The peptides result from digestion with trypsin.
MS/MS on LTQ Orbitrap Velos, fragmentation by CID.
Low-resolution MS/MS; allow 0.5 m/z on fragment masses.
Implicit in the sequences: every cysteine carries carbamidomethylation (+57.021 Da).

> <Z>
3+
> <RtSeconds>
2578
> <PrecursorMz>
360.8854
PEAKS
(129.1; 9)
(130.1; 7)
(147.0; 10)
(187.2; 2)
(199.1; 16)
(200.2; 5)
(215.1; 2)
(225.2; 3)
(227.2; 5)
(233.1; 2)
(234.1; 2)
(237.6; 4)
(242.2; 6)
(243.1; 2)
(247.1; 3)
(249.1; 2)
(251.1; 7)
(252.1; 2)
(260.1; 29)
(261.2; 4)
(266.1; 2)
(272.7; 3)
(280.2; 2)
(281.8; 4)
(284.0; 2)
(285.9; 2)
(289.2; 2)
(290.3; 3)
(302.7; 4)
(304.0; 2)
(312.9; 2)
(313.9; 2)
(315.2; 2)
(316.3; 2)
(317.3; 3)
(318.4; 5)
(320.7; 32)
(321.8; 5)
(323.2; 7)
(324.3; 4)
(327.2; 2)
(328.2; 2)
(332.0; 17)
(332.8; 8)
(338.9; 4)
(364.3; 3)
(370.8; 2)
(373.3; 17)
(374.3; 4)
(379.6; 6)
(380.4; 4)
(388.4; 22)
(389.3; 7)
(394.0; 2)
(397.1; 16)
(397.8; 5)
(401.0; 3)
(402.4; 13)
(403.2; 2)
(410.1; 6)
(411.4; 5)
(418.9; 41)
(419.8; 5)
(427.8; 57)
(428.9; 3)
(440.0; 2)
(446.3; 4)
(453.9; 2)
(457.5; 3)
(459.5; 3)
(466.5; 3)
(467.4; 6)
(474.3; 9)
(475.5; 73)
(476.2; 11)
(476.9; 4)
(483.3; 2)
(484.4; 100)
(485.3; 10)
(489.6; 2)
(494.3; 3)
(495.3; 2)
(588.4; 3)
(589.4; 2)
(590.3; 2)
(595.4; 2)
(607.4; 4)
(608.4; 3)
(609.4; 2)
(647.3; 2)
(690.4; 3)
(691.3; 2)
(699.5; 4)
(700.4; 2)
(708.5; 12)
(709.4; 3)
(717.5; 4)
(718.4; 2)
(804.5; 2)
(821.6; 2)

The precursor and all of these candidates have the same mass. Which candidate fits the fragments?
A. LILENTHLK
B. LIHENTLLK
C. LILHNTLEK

The peptide is LIHENTLLK (B). Series b and y, matched ions: 12 for A, 20 for B and 10 for C.

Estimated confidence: almost certain
Peak identities: y1 (147.0), y2 (260.1), y3 (373.3), y4 (474.3), y4++ (237.6), y5 (588.4), y6 (717.5), y7++ (427.8), y8++ (484.4), b2 (227.2), b4++ (247.1), b5 (607.4), b6 (708.5), y1-H2O (129.1), y2-H2O (242.2), y7-H2O++ (418.9), y8-H2O++ (475.5), b7-H2O++ (402.4), a2 (199.1), y3 isotope (374.3), b6 isotope (709.4), y6 isotope (718.4)